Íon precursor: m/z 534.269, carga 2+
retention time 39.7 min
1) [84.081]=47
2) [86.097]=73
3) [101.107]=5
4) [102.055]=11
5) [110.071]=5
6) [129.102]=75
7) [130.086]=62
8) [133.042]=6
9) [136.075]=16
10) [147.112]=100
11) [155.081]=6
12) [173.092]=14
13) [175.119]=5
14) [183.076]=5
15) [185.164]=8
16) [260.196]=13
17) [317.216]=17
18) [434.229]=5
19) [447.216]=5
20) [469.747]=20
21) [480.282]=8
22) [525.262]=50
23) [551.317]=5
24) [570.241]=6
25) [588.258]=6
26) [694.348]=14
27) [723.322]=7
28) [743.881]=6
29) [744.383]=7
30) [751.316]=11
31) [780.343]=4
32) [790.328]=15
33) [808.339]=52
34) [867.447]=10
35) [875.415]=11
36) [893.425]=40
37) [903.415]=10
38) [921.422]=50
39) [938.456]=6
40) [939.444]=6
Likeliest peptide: EAC[+57.0215]RAYGLK, confident, 99%
Modified residues: carbamidomethylation on C3
Cleavages seen: 7 of 8
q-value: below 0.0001
From protein: X-ray repair cross-complementing protein 6 (XRCC6, P12956)
Organism: Homo sapiens
Measured neutral mass: 1066.523 Da
Peaks accounted for: imm. K-NH3 at 84.081 | imm. L/I at 86.097 | imm. K at 101.107 | a1 at 102.055 | y1-H2O at 129.102 | y1-NH3 at 130.086 | imm. C(cam) at 133.042 | imm. Y at 136.075 | y1 at 147.112 | a2 at 173.092 | b2-H2O at 183.076 | y2 at 260.196 | y3 at 317.216 | y7++ at 434.229 | y8++ at 469.747 | y4 at 480.282 | precursor-H2O++ at 525.262 | y5 at 551.317 | b5-H2O at 570.241 | b5 at 588.258 | a6 at 723.322 | b6 at 751.316 | a7 at 780.343 | b7-H2O at 790.328 | b7 at 808.339 | y7 at 867.447 | a8 at 893.425 | b8-H2O at 903.415 | b8 at 921.422

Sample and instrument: The study covers Homo sapiens and Mus musculus. Cleaved with trypsin. Instrument = Q Exactive.